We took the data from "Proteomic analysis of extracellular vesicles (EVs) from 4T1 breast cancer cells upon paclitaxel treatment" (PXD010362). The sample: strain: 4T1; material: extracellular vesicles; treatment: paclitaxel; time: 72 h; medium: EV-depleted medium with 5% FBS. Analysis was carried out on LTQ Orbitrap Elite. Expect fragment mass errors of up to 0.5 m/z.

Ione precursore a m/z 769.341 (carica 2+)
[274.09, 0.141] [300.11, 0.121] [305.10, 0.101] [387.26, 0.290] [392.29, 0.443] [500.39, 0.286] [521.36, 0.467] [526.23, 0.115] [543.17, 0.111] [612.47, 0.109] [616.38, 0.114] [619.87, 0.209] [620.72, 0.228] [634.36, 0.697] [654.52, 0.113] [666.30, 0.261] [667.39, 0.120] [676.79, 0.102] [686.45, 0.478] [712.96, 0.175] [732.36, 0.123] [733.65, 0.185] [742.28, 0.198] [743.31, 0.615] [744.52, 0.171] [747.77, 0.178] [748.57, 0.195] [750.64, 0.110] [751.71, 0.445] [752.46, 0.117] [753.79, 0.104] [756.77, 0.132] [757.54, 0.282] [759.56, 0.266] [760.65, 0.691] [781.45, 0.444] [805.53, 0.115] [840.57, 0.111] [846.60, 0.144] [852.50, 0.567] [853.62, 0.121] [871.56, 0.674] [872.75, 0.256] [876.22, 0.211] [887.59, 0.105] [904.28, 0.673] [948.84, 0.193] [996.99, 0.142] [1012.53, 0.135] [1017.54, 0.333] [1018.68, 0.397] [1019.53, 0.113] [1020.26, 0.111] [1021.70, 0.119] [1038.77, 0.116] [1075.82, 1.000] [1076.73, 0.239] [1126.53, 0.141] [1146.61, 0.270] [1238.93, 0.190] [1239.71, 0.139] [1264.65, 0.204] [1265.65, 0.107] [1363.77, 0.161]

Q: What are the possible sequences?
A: (-17.03)-QWNNC(+57.02)AFLESSAK - 99%

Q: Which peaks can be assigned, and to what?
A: 392.29 [y4], 521.36 [y5], 526.23 [b4], 616.38 [y6-18], 634.36 [y6], 686.45 [b5], 760.65 [precursor-18^2+], 781.45 [y7], 852.50 [y8], 853.62 [y8 13C], 904.28 [b7], 1012.53 [y9], 1017.54 [b8], 1126.53 [y10], 1146.61 [b9]

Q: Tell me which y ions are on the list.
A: y4, y5, y6, y7, y8, y9 and y10.

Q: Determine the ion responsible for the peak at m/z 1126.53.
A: The signal at m/z 1126.53 corresponds to y10, namely the last 10 residues (NCAFLESSAK), charge 1+.

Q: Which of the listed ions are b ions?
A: b4, b5, b7, b8 and b9.